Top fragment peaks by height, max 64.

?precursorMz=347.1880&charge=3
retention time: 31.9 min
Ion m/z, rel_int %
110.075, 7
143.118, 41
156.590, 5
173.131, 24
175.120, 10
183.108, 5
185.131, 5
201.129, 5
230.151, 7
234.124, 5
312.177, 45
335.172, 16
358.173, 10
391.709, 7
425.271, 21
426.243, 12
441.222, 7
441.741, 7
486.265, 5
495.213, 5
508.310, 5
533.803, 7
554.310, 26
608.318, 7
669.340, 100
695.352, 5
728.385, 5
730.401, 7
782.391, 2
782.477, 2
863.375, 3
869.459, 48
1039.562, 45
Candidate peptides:
1. WIAM(+15.99)IPHR - uncertain
Interpreted peaks: 156.590 [y2++], 175.120 [y1], 312.177 [y2], 335.172 [y5++], 358.173 [int M(+15.99)IP], 669.340 [y5], 728.385 [b6]

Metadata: The protein sample was treated with trypsin for digestion.